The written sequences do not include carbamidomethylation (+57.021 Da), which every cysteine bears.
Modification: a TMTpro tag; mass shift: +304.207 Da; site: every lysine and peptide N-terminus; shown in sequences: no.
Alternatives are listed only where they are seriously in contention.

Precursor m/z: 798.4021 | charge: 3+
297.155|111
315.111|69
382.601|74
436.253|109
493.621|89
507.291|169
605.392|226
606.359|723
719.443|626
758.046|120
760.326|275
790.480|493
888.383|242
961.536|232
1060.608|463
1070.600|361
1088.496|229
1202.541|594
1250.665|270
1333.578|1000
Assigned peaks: y6 at 760.326, y7 at 888.383, y9 at 1088.496, y10 at 1202.541, y11 at 1333.578, b1 at 436.253, b2 at 507.291, b3 at 606.359, b4 at 719.443, b5 at 790.480, b7 at 961.536, b8 at 1060.608
Assignment: MAVLANGVMNSLQDRYGSY, 0.99
Modified residues: only the fixed ones; Calculated monoisotopic mass: 2392.1840 Da; Share of listed intensity explained: 80%; Backbone bonds with an ion: 11 of 18; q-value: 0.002; Source protein: ADP-ribosylation factor GTPase-activating protein 2 (ARFGAP2, Q8N6H7); Residues: 503-521; Organism: Homo sapiens; Order not shown by the fragments: N6-G7, S11-L12, D14-Y19

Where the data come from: Species sampled: Homo sapiens. Sample conditions: run type: fraction series; extract: whole proteome (no phospho-enrichment); tmt channels: vehicle (DMSO) or ALK inhibitor (AL1), monoculture or coculture with fibroblasts, 4 replicates each; fraction: 03. Proteins were cut into peptides with trypsin. Acquisition instrument: Q Exactive.